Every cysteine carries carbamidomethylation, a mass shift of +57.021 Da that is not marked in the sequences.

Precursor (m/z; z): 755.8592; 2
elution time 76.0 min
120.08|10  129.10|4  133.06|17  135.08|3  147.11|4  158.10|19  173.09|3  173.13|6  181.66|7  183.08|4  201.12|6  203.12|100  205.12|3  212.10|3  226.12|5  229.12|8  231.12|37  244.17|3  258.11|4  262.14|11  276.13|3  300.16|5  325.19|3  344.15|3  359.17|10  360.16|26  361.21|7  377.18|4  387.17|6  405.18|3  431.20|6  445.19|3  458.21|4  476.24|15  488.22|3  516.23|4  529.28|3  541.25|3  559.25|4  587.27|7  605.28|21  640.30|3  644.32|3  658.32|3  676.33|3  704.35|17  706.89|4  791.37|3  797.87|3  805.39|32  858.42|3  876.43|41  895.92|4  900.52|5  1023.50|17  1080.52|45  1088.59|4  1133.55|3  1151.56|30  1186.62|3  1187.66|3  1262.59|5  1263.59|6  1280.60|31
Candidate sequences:
* MVEAGFATVEDVDK (0.99)
PTMs: none; Elemental formula: C65H103N15O24S; Intensity explained: 79%; Bond coverage: 12 of 13; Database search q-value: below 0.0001; Taxon: Mycobacterium tuberculosis; Measured neutral mass: 1509.704 Da; Order taken from the database: M1-V2
Explained peaks:
y1: 147.11
y2: 262.14
y3: 361.21
y4: 476.24
y5: 605.28
y6: 704.35
y7: 805.39
y8: 876.43
y9: 1023.50
y10: 1080.52
y11: 1151.56
y12: 1280.60
b2: 231.12
b3: 360.16
b4: 431.20
b5: 488.22
y1-H2O: 129.10
y5-H2O: 587.27
y8-H2O: 858.42
y11-H2O: 1133.55
y12-H2O: 1262.59
a2: 203.12
internal AT: 173.09
internal TV-CO: 173.13
internal TV: 201.12
internal VE: 229.12
internal EAG: 258.11
internal AGF: 276.13
internal VEA: 300.16
internal VED: 344.15
internal GFAT: 377.18
internal EAGF: 405.18
internal TVED: 445.19
imm F: 120.08
y12-H2O 13C: 1263.59

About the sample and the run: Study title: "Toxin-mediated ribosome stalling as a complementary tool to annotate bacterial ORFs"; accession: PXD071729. The sample was obtained from Mycobacterium tuberculosis H37Rv. Protein cleavage by trypsin. Analysis was carried out on Orbitrap Eclipse.